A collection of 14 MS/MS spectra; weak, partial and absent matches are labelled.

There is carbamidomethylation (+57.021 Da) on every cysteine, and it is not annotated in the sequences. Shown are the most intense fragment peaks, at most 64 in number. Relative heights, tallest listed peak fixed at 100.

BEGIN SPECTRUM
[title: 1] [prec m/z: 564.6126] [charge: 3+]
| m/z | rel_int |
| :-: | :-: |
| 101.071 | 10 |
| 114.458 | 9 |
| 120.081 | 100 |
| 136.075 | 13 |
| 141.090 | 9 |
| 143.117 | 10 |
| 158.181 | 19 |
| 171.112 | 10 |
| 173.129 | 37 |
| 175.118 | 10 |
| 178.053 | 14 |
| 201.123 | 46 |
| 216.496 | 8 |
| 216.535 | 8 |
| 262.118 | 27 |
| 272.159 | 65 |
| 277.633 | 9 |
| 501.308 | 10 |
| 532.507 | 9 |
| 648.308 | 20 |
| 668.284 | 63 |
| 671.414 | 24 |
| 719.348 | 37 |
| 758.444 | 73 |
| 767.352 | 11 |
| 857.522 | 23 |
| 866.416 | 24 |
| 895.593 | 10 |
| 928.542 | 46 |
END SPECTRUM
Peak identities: none
Proposed sequence: unknown

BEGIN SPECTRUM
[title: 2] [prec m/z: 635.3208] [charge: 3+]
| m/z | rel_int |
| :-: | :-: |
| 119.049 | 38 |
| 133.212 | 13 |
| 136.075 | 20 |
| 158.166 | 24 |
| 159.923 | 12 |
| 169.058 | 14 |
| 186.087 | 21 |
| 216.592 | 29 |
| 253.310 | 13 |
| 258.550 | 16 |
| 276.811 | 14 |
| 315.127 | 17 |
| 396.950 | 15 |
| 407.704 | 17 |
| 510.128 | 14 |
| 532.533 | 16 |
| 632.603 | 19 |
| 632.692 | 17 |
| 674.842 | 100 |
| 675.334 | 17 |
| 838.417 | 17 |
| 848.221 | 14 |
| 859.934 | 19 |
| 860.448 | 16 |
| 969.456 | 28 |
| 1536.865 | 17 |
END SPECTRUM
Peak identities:
  674.842 y11++
  859.934 y14++ +EQL
  186.087 b2+ +AN
  315.127 b3+ +E
  169.058 b2-NH3+
Proposed sequence: ANEQLGLTSMHTLWFR - tentative, 60%; else anything else - tentative, 40%

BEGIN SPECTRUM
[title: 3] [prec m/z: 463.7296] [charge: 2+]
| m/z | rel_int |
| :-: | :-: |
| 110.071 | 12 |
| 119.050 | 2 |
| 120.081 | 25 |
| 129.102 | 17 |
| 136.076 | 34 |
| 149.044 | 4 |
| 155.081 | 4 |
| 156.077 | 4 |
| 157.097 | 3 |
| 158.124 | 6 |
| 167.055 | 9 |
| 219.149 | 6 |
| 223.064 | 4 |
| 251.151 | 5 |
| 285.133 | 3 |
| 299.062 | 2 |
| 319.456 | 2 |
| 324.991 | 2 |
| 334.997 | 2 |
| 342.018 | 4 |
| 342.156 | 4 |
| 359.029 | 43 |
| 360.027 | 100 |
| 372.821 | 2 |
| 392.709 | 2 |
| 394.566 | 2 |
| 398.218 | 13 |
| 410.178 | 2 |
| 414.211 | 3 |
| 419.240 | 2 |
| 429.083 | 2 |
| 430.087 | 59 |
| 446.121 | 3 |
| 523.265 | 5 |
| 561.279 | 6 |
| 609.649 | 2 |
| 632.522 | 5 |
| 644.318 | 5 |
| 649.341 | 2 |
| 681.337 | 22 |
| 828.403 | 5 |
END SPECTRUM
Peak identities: none
Proposed sequence: unassigned

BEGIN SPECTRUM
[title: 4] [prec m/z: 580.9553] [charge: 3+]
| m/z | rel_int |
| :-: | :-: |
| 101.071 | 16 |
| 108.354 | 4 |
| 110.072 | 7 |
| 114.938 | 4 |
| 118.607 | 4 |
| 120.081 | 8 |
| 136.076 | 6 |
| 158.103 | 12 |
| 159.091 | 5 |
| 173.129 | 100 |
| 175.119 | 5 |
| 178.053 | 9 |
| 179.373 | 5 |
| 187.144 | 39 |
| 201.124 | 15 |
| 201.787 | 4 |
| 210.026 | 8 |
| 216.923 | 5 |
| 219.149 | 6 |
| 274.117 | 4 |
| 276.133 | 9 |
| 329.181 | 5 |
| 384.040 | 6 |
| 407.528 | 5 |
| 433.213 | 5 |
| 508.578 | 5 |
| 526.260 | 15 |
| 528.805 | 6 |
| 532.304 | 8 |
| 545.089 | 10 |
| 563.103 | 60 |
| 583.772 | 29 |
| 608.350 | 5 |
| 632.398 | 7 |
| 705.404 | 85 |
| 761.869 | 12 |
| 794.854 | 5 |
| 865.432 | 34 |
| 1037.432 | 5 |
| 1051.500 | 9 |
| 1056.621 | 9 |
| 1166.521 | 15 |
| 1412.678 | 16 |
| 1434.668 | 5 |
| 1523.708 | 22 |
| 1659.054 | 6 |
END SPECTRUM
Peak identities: none
Proposed sequence: unknown

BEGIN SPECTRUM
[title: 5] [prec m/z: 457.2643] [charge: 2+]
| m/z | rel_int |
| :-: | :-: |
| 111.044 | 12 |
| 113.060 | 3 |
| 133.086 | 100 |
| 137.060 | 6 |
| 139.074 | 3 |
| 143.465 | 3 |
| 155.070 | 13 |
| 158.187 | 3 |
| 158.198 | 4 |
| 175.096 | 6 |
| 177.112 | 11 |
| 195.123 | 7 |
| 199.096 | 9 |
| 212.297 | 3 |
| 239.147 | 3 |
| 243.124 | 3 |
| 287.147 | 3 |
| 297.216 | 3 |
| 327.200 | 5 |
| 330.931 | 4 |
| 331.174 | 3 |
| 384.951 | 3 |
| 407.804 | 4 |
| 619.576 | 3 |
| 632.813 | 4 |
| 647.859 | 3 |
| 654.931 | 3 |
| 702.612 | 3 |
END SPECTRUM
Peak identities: none
Proposed sequence: unassigned

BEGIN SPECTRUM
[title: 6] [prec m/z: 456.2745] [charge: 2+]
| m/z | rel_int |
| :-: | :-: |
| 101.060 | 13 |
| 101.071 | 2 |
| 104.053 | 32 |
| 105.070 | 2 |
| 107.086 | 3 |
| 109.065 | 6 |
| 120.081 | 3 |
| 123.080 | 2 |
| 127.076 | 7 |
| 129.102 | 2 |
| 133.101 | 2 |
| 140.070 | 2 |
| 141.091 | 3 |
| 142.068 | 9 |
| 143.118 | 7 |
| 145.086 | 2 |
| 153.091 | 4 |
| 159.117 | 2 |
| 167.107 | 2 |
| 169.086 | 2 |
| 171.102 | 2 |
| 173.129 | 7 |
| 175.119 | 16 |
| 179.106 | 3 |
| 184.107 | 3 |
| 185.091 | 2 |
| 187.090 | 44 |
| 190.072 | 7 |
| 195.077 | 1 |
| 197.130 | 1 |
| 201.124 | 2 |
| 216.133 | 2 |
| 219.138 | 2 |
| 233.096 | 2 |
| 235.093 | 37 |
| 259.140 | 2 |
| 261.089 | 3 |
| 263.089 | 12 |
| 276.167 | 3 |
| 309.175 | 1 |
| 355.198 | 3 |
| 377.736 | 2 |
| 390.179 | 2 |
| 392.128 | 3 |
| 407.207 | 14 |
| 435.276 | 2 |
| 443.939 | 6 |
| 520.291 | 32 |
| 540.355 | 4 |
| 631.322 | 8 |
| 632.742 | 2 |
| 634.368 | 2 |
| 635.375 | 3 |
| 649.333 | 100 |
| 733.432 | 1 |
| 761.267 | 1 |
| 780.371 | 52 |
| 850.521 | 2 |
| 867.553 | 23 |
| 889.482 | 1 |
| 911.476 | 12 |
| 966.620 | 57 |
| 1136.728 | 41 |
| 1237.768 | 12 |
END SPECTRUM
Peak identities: none
Proposed sequence: unassigned

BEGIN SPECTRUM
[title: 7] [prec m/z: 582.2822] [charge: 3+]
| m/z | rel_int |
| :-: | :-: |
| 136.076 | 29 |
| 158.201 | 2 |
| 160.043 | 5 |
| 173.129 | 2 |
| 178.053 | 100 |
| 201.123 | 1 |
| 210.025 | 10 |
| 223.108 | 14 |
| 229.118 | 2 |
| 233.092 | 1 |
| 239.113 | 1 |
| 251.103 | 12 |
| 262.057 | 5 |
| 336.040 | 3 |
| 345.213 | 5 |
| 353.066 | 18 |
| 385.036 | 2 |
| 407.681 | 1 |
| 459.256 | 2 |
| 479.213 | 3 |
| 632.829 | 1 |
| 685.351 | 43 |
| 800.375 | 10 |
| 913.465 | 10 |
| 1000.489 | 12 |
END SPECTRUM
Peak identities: none
Proposed sequence: not identified

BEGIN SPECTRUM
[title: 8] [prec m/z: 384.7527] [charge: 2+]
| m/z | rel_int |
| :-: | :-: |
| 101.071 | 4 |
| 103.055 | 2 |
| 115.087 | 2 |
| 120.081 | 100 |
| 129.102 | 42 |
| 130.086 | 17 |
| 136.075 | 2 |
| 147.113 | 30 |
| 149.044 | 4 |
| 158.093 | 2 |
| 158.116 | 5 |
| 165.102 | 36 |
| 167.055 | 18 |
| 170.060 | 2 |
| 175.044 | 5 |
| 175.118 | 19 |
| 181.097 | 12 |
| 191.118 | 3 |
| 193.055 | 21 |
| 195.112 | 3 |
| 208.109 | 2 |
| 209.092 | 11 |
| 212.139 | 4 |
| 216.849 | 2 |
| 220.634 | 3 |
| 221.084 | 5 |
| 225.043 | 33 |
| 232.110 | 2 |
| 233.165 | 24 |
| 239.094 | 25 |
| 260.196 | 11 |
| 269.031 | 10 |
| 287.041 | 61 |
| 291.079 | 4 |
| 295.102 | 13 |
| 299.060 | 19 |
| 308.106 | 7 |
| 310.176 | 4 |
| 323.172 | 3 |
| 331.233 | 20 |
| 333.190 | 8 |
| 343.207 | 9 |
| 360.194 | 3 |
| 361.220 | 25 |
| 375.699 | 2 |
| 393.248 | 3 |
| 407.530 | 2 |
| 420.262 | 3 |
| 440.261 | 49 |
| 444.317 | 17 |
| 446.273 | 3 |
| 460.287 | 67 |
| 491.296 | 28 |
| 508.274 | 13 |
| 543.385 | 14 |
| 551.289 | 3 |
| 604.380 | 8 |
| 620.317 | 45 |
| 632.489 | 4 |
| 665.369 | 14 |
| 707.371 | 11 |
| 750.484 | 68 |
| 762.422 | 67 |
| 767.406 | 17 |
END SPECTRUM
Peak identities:
  147.113 y1+ +K
  260.196 y2+ +I
  331.233 y3+ +A
  444.317 y4+ +L
  543.385 y5+ +V
  129.102 y1-H2O+
  130.086 y1-NH3+
  208.109 b2-H2O+
  209.092 b2-NH3+
  420.262 b4-H2O+
  491.296 b5-H2O+
  604.380 b6-H2O+
  101.071 a1+
Proposed sequence: QPVLAIK - good, 90%

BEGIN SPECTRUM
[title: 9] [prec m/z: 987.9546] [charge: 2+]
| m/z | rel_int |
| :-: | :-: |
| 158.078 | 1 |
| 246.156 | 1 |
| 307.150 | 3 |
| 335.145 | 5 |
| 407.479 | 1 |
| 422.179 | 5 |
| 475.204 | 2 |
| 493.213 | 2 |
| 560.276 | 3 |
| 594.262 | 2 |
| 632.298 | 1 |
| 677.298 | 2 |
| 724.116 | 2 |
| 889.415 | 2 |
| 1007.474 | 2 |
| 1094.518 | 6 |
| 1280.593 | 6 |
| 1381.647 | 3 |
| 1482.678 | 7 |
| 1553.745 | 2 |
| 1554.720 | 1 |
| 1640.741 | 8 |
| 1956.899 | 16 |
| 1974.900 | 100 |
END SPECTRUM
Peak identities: none
Proposed sequence: no confident match

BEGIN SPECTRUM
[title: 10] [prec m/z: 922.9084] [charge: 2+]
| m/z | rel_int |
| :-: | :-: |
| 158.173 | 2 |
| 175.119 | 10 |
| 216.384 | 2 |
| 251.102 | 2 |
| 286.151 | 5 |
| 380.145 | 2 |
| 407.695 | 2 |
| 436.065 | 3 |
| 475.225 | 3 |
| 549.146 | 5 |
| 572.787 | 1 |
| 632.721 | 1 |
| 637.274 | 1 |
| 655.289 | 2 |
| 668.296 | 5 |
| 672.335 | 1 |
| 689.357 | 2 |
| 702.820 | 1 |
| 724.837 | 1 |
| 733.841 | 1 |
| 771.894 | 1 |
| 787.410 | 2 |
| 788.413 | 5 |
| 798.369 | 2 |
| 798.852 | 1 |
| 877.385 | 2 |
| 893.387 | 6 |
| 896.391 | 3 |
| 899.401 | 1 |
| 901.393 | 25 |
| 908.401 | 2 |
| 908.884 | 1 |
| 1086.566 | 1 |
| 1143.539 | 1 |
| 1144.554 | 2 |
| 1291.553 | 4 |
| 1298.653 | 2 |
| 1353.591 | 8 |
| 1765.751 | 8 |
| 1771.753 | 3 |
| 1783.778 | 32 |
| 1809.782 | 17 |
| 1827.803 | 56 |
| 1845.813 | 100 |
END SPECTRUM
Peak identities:
  175.119 y1+ +R
  893.387 y7+
  1353.591 y11+
  286.151 y2-H2O+
  668.296 y11-H2O++
Proposed sequence: CIAFGM[Oxidation]KQDSVQCER - tentative, 40%; else anything else - tentative, 60%

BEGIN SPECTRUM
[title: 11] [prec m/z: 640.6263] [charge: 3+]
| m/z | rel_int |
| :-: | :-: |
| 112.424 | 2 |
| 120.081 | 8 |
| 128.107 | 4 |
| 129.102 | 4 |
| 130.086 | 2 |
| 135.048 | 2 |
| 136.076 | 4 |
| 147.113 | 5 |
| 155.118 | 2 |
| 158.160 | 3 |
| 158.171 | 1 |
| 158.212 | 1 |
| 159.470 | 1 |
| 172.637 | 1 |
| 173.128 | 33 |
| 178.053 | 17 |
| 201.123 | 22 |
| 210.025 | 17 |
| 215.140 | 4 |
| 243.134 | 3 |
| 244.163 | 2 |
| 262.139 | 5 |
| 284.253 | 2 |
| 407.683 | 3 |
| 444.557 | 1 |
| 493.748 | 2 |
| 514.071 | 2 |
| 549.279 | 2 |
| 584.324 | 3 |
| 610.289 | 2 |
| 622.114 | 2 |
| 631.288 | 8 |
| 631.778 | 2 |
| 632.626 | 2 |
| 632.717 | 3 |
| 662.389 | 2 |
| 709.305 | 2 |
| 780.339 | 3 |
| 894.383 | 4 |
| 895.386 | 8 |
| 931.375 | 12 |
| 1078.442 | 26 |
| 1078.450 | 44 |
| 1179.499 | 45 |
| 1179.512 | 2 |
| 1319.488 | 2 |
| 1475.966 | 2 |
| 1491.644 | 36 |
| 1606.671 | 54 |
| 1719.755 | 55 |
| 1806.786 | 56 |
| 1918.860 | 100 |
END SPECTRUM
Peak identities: none
Proposed sequence: no reliable match

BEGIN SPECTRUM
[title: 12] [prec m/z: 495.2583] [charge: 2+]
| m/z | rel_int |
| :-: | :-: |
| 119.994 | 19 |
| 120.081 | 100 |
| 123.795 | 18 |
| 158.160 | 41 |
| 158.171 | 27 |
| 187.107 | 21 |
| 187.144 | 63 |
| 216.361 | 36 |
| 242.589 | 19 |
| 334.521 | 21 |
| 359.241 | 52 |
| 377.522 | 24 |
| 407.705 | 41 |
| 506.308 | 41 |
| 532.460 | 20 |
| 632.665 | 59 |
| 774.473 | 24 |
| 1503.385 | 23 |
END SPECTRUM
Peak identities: none
Proposed sequence: unidentified

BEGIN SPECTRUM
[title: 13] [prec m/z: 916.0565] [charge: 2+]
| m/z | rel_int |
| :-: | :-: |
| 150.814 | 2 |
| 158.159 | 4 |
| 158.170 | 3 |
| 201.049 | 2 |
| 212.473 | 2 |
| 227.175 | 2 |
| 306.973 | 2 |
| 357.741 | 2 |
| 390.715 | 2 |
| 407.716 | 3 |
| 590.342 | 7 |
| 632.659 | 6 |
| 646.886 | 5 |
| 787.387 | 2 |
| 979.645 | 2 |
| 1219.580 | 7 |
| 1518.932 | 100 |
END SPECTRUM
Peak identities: none
Proposed sequence: no reliable match

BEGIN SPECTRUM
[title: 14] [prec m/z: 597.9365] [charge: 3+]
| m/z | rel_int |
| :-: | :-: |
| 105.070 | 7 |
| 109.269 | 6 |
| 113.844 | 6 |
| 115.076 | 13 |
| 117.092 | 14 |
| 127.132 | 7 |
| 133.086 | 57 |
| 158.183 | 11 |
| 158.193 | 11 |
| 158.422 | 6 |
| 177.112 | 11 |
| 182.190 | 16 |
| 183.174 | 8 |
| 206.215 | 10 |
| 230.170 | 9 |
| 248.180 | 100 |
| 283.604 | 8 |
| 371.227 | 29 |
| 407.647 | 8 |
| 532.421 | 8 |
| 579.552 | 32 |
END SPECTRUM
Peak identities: none
Proposed sequence: no peptide assigned

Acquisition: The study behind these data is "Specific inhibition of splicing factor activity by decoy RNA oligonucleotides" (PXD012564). Material from Homo sapiens was analysed. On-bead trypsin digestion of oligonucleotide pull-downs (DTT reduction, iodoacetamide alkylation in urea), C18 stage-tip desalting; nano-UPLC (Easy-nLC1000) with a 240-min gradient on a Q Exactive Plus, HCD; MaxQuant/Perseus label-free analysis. Protein digestion was performed with trypsin. Note that fragments of known charge are reported as if singly charged.